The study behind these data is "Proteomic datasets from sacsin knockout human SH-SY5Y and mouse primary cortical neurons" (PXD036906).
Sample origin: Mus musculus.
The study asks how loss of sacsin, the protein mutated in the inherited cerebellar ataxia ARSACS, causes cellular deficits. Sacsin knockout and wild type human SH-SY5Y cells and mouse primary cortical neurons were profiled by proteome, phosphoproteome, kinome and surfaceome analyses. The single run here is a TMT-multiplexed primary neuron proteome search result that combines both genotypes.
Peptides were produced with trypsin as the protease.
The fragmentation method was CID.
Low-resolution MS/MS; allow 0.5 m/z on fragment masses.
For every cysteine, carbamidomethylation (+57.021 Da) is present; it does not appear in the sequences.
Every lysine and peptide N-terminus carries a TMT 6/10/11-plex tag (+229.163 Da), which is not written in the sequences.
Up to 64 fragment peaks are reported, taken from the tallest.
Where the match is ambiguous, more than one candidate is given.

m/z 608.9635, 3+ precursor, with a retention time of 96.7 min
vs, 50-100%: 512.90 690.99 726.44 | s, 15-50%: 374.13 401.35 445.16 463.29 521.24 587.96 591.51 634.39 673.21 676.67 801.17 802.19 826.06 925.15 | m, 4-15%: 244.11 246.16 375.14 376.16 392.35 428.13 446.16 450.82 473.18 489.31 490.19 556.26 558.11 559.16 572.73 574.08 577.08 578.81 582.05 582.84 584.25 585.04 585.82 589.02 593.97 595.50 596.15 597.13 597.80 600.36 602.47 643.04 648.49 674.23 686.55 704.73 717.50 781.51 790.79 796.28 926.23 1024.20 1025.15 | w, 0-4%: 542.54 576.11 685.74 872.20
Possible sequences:
- SCFDDAVQDIAQAR, 0.99
PTMs: only the fixed ones; Elemental formula: C73[13C]4H122N21[15N]O27S; Precursor error: +0.6 ppm; Protein: Kelch domain-containing protein 4 (Klhdc4, Q921I2); Residues: 570-583
Interpreted peaks: y2 = 246.16, y3 = 374.13, y3 isotope = 375.14, y7^2+ = 401.35, y4 = 445.16, y4 isotope = 446.16, y8^2+ = 450.82, b6^2+ = 463.29, b7^2+ = 512.90, y5 = 558.11, y5 isotope = 559.16, b8^2+ = 577.08, a3 = 596.15, b9^2+ = 634.39, y6 = 673.21, y6 isotope = 674.23, b10^2+ = 690.99, b11^2+ = 726.44, y7 = 801.17, y7 isotope = 802.19, b13^2+ = 826.06, b6 = 925.15, b6 isotope = 926.23, b7 = 1024.20